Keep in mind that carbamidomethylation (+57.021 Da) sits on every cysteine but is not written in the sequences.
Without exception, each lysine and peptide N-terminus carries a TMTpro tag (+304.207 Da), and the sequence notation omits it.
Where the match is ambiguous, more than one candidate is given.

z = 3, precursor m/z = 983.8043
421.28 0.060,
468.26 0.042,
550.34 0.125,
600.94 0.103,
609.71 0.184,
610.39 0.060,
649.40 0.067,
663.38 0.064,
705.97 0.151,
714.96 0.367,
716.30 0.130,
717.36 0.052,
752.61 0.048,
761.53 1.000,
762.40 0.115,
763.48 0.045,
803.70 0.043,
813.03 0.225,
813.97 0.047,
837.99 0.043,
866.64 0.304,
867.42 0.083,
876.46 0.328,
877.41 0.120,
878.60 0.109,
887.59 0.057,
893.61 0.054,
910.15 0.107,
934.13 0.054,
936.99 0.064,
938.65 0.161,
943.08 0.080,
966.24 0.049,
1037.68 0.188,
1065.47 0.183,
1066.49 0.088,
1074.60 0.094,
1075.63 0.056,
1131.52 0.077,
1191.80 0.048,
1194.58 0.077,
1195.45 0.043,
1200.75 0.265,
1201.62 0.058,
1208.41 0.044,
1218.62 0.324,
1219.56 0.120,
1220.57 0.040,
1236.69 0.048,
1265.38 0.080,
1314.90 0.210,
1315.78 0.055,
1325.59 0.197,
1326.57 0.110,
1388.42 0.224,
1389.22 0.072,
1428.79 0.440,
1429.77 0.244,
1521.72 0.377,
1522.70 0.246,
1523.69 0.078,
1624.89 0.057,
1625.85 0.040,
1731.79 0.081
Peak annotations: 421.28 y3 | 468.26 b1 | 550.34 y4 | 714.96 b10++ | 716.30 b3 | 717.36 b3 iso1 | 761.53 y13++ | 813.03 b12++ | 866.64 y15++ | 876.46 b4 | 877.41 b4 iso1 | 893.61 y7 | 910.15 y16++ | 934.13 b14-H2O++ | 938.65 y17++ | 943.08 b14++ | 1037.68 y19++ | 1065.47 y9 | 1066.49 y9 iso1 | 1074.60 b6 | 1075.63 b6 iso1 | 1131.52 b7 | 1194.58 y10 | 1195.45 y10 iso1 | 1200.75 b19++ | 1218.62 b8 | 1219.56 b8 iso1 | 1265.38 b20++ | 1314.90 b21++ | 1325.59 y11 | 1326.57 y11 iso1 | 1388.42 b22++ | 1428.79 b10 | 1429.77 b10 iso1 | 1521.72 y13 | 1522.70 y13 iso1 | 1624.89 b12 | 1625.85 b12 iso1 | 1731.79 y15
Peptide: YTFCPTGSPIPVMEGDDDIEVFR
Confidence: very high
Runners-up: none found
Mods: only the fixed ones
Molecular formula: C125[13C]7H198N28[15N]2O42S2
Intensity explained: 80%
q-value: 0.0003
From protein: Bis(monoacylglycero)phosphate synthase CLN5 (CLN5, O75503)
Residues: 74-96
Observed mass: 2948.391 Da

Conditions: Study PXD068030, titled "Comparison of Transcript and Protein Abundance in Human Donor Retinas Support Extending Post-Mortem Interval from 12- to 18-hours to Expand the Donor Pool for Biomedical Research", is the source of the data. Source species: Homo sapiens. Sample details: material: retina (macular punch inferior to fovea); mixed in multiplex: post-mortem interval 12 h and 18 h, 7 donors; fraction: high pH fraction 23% acetonitrile. For digestion, trypsin was used. Fragmentation: CID; instrument: Orbitrap Eclipse. MS2 resolution: low (0.5 m/z tolerance).